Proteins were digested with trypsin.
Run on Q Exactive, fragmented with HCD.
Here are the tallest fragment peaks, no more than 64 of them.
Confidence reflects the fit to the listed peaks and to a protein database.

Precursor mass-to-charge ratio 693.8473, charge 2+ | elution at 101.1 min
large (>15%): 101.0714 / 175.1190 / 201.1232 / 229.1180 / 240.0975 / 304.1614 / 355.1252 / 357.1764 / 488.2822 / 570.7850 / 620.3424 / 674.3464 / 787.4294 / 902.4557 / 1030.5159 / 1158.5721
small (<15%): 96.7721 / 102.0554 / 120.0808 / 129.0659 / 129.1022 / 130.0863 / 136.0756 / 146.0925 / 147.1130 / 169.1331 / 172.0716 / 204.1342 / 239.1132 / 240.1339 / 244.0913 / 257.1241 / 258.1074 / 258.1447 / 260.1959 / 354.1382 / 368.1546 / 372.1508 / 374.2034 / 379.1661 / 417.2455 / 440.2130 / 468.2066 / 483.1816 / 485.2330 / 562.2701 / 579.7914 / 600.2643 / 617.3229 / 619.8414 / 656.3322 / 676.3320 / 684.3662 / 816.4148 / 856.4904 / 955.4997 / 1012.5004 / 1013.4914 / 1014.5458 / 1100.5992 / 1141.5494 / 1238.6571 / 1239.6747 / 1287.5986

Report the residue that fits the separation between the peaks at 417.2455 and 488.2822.
A difference of 71.0367 is observed; it matches alanine (A), residue mass 71.0371.

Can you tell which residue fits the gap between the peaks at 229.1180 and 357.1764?
They sit 128.0584 apart, and that matches glutamine (Q) (residue mass 128.0586).

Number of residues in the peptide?
12 amino acid residues.

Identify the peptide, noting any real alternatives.
1. VEQQDLGEAIER	99%

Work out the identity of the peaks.
- y1, 175.1190
- y2, 304.1614
- y3, 417.2455
- y4, 488.2822
- y5, 617.3229
- y6, 674.3464
- y7, 787.4294
- y8, 902.4557
- y9, 1030.5159
- y10, 1158.5721
- y10++, 579.7914
- b2, 229.1180
- b3, 357.1764
- b4, 485.2330
- b5, 600.2643
- y6-H2O, 656.3322
- y9-H2O, 1012.5004
- y9-NH3, 1013.4914
- y10-NH3, 1141.5494
- y10-H2O++, 570.7850
- b4-NH3, 468.2066
- a2, 201.1232
- internal EQ-H2O, 240.0975
- internal QD, 244.0913
- internal QQ, 257.1241
- internal EQ, 258.1074
- internal QQD, 372.1508
- imm. Q, 101.0714
- imm. E, 102.0554

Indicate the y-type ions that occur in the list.
y1, y2, y3, y4, y5, y6, y7, y8, y9 and y10.